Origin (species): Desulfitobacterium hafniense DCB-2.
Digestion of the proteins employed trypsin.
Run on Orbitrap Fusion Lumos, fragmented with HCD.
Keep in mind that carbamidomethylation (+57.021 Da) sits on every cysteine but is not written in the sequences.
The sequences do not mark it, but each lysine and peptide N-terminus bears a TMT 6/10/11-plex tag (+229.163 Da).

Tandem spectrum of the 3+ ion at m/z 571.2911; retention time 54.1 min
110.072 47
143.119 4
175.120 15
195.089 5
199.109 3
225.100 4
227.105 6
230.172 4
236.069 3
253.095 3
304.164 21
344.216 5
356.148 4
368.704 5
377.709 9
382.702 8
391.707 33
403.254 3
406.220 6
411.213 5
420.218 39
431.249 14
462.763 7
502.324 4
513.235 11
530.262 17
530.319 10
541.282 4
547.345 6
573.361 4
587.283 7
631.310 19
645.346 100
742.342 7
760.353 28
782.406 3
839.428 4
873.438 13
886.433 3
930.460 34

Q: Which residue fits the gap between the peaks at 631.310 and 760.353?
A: Observed difference: 129.043. Matching residue: glutamate (E). Residue mass: 129.043.

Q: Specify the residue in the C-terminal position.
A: Arginine, R.

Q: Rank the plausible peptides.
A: NSVDHGIETPEER
Confidence: 99%

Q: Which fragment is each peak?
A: b4+ (645.346) | imm. H (110.072) | b6++ (420.218) | y8+ (930.460) | b5++ (391.707) | y6+ (760.353) | y2+ (304.164) | y5+ (631.310) | y4+ (530.262) | y1+ (175.120) | b2+ (431.249) | y7+ (873.438) | y4-NH3+ (513.235) | b3+ (530.319) | b5-H2O++ (382.702) | y6-H2O+ (742.342) | internal PE (227.105) | b1+ (344.216) | internal HG (195.089) | b6-H2O++ (411.213) | a3+ (502.324) | b8++ (541.282) | whole tag (230.172) | b6+ (839.428) | internal DH-CO (225.100) | internal PEE (356.148) | internal DH (253.095) | b5+ (782.406) | a2+ (403.254) | internal TP (199.109)

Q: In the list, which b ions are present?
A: b1, b2, b3, b4, b5, b6 and b8.

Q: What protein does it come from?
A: Chemotaxis protein CheA (Dhaf_4155, B8FTS1), residues 459 to 471.

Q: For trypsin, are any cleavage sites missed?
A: There are none.

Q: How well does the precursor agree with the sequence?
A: The m/z calculates to 571.2865, so the error is +8.1 ppm.